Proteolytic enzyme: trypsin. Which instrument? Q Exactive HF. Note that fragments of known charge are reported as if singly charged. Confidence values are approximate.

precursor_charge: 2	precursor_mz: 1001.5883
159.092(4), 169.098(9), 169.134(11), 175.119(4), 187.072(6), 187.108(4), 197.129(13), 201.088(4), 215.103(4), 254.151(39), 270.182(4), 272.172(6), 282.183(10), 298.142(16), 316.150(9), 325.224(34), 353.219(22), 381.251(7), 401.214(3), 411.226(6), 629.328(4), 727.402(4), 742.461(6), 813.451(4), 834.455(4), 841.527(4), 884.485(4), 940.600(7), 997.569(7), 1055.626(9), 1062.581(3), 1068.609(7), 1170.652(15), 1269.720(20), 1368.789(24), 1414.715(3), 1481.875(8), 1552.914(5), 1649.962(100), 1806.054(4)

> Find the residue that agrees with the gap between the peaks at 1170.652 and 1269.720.
The observed gap, 99.068, agrees with the residue mass of valine (V), 99.068.

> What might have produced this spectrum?
PVGVPAIVVDDVVAALGALAR (confident)

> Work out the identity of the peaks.
1649.962 [y17] | 254.151 [b3] | 325.224 [a4] | 1368.789 [y14] | 353.219 [b4] | 1269.720 [y13] | 1170.652 [y12] | 197.129 [b2] | 169.134 [a2] | 282.183 [internal PAI] | 1055.626 [y11] | 169.098 [internal PA] | 1481.875 [y15] | 381.251 [internal VPAI] | 940.600 [y10] | 742.461 [y8] | 1552.914 [y16] | 175.119 [y1] | 841.527 [y9] | 187.108 [internal VD-CO] | 270.182 [internal VVA] | 215.103 [internal VD] | 1806.054 [y19] | 1062.581 [b11]

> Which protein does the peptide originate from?
UDP-N-acetylmuramoyl-tripeptide--D-alanyl-D-alanine ligase (murF1, A0ABY3Z9R9), residues 74 to 94.

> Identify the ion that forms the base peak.
The ion y17 accounts for m/z 1649.962: the last 17 residues (PAIVVDDVVAALGALAR), charge 1+.